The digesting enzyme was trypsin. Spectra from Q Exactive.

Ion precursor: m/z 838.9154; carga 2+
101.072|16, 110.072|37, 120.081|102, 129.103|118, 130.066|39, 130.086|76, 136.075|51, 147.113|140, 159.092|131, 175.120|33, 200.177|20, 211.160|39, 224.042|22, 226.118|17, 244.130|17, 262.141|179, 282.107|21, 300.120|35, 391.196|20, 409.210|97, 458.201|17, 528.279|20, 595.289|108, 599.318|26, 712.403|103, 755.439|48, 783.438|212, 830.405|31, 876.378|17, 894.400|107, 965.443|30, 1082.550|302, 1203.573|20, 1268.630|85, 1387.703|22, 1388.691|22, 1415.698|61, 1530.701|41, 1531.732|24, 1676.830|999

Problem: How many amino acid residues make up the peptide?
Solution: A total of 14 residues.

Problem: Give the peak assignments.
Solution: y1 = 147.113, y2 = 262.141, y3 = 409.210, y4 = 595.289, y7 = 894.400, y8 = 965.443, b4 = 528.279, b5 = 599.318, b6 = 712.403, b7 = 783.438, b10 = 1082.550, b11 = 1268.630, b12 = 1415.698, y1-H2O = 129.103, y1-NH3 = 130.086, y2-H2O = 244.130, y3-H2O = 391.196, a7 = 755.439, a12 = 1387.703, precursor-NH3²⁺ = 830.405, precursor = 1676.830, internal-PSD-H2O = 282.107, internal-PSD = 300.120, immonium F = 120.081, immonium W = 159.092

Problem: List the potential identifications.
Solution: REEIALAPSDWFDK
Posterior probability: 99%

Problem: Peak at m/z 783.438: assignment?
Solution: m/z 783.438 is labelled b7, which refers to the first 7 residues (REEIALA), charge 1+.

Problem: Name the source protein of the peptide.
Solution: Sucrose-6-phosphate hydrolase (sacA, P07819), residues 85 to 98.

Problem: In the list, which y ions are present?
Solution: y1, y2, y3, y4, y7 and y8.